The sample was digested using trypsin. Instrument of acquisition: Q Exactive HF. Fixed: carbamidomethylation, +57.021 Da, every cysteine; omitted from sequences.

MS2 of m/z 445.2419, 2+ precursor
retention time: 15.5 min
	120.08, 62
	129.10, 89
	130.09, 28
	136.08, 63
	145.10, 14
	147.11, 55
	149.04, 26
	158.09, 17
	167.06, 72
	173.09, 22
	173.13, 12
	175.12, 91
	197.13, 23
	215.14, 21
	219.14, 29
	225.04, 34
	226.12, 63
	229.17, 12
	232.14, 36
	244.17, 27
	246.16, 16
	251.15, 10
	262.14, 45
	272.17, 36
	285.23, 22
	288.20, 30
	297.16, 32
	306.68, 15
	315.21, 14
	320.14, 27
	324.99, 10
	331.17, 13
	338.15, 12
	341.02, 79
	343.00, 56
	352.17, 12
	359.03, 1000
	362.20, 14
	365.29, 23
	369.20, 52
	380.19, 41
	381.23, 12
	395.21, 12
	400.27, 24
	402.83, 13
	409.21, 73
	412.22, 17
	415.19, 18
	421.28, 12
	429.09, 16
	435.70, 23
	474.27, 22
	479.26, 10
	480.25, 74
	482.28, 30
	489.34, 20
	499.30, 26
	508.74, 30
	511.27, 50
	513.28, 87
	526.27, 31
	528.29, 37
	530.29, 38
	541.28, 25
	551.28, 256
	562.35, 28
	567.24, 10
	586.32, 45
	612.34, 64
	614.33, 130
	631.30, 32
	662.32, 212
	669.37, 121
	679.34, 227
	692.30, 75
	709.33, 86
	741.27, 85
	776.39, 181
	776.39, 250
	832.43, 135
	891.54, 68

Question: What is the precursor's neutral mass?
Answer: 888.469 Da, obtained as 2 × (m/z − 1.00728).

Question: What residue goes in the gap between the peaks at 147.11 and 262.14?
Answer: The difference is 115.03, which corresponds to aspartate (D), residue mass 115.03.

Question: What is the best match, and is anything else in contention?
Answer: LPQAAFDK (0.99)

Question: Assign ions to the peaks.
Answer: 147.11 -> y_1+ | 262.14 -> y_2+ | 409.21 -> y_3+ | 480.25 -> y_4+ | 551.28 -> y_5+ | 679.34 -> y_6+ | 776.39 -> y_7+ | 129.10 -> y_1-H2O+ | 130.09 -> y_1-NH3+ | 662.32 -> y_6-NH3+ | 331.17 -> y_6-H2O++ | 380.19 -> y_7-NH3++ | 297.16 -> internal-PQA | 120.08 -> F immonium

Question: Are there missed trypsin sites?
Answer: No site was missed.

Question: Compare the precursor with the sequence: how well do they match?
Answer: The calculated m/z equals 445.2425; accordingly, the error equals -1.4 ppm.